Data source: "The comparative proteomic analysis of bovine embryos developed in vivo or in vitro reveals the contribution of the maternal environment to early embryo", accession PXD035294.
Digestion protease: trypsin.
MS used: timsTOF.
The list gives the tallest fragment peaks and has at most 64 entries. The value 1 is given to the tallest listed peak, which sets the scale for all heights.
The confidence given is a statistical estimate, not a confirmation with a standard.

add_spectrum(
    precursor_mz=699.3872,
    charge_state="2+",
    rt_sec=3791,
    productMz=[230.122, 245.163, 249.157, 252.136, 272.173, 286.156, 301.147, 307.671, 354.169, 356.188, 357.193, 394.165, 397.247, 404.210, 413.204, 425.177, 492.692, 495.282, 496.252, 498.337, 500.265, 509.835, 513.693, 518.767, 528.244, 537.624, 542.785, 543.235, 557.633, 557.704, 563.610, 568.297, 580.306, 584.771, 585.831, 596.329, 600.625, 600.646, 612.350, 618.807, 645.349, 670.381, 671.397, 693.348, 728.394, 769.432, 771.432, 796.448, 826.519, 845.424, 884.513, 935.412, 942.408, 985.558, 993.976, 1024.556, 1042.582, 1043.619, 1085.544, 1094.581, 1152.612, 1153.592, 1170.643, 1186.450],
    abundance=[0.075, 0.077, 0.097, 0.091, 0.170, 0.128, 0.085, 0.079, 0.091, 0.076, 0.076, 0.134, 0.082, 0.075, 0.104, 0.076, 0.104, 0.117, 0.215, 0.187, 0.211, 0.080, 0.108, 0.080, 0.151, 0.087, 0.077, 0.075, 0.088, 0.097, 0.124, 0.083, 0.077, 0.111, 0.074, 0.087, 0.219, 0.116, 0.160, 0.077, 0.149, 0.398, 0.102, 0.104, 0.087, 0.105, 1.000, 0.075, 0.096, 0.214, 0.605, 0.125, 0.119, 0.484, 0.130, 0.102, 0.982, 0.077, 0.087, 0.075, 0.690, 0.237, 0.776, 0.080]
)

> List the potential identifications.
NIQGTITGDILPR
ID confidence: very high

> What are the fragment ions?
y(2) at 272.173, b(3) at 356.188, b(4) at 413.204, b(5)-H2O at 496.252, y(4) at 498.337, y(11) 2+ at 585.831, y(5)-NH3 at 596.329, y(6) at 670.381, b(7) at 728.394, y(7) at 771.432, y(8) at 884.513, y(9) at 985.558, y(10)-H2O at 1024.556, y(10) at 1042.582, y(11)-H2O at 1152.612, y(11)-NH3 at 1153.592, y(11) at 1170.643

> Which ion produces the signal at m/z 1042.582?
m/z 1042.582 is assigned as y(10), that is, the last 10 residues (GTITGDILPR), charge 1+.